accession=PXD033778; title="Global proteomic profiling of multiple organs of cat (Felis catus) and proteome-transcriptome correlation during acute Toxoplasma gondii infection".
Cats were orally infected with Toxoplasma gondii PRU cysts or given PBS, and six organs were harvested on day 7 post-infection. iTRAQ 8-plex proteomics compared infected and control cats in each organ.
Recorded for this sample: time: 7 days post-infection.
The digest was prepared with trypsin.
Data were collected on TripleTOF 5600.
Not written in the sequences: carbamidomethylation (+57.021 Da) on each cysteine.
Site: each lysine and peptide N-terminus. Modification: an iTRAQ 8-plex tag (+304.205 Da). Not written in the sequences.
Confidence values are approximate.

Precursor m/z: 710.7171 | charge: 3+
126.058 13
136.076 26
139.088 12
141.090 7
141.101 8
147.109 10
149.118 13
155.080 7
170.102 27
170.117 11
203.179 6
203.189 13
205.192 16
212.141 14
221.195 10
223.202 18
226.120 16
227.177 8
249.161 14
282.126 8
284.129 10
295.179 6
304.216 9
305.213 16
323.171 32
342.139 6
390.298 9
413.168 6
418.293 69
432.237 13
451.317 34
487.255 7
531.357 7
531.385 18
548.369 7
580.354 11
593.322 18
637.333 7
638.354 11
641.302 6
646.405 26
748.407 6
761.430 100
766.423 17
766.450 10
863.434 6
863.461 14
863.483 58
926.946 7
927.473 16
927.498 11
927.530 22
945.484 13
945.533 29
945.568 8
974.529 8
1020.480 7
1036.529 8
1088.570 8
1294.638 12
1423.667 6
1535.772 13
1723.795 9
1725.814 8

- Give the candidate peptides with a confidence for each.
  ILDDPSPPQPGEEK
Conf.: 99%

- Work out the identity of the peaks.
  451.32 -> y1 +K; 580.35 -> y2 +E; 766.42 -> y4 +GE; 863.48 -> y5 +P; 432.24 -> y5++; 1088.57 -> y7 +PQ; 593.32 -> y8++ +P; 418.29 -> b1 +I; 531.39 -> b2 +L; 646.41 -> b3 +D; 761.43 -> b4 +D; 945.53 -> b6 +PS; 748.41 -> y4-H2O; 927.50 -> b6-H2O; 390.30 -> a1; 155.08 -> PG internal; 323.17 -> PPQ internal; 413.17 -> PGEE internal; 305.21 -> intact tag

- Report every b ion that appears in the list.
  b1, b2, b3, b4 and b6.